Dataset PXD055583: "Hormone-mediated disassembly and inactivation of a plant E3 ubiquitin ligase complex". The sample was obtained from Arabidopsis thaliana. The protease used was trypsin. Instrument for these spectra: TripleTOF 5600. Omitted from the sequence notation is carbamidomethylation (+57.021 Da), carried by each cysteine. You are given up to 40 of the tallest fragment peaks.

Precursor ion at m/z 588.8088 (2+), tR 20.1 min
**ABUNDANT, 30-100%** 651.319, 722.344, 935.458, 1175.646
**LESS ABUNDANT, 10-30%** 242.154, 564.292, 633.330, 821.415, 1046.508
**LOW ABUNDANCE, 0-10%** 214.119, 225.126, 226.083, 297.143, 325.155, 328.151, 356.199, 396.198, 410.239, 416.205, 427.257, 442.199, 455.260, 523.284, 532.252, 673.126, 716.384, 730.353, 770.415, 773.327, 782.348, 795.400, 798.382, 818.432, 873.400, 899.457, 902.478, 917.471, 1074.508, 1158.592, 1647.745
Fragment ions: 722.344 -> y8; 821.415 -> y9; 935.458 -> y10; 532.252 -> y11^2; 242.154 -> b2; 356.199 -> b3; 455.260 -> b4; 225.126 -> b2-NH3; 214.119 -> int. NV
Sequences that fit:
1. LQNVASSSGTGR (prob. 90%)
Mods: none
Chemical formula: C46H81N17O19
Residues the ladder does not order: A5-R12